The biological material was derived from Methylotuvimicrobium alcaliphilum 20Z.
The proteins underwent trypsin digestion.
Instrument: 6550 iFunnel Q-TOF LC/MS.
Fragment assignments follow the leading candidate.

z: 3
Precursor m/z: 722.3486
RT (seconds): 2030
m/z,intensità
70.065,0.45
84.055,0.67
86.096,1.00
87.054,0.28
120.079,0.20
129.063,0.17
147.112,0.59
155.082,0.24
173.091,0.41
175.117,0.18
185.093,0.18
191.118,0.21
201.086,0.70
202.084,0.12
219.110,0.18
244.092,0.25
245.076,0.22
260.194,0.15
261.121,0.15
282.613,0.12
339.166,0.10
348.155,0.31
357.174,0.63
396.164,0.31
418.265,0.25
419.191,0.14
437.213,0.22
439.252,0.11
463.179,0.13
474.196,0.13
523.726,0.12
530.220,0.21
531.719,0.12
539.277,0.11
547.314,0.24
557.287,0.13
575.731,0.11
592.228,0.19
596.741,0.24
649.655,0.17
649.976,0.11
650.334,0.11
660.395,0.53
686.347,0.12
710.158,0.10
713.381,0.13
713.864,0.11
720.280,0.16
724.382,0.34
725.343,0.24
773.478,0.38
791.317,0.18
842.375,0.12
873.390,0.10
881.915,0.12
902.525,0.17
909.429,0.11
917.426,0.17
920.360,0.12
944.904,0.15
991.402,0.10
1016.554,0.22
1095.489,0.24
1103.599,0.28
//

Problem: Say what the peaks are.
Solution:
147.112 → y1
260.194 → y2
418.265 → y4
547.314 → y5
660.395 → y6
773.478 → y7
902.525 → y8
1016.554 → y9
1103.599 → y10
201.086 → b2
920.360 → b8
991.402 → b9
881.915 → y16-H2O^2
530.220 → b5-H2O
173.091 → a2
339.166 → int. NEL-H2O
348.155 → int. PSY
357.174 → int. NEL
419.191 → int. APSY
463.179 → int. PSYD
592.228 → int. PSYDE
720.280 → int. PSYDEQ
70.065 → immonium P
86.096 → immonium L/I
87.054 → immonium N

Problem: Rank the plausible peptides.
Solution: EAPSYDEQAASNELLETGIK (90%)

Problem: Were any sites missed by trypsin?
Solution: Missed sites: 0.

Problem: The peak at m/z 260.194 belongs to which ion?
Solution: That's y2 at m/z 260.194, in other words the last 2 residues (IK), charge 1+.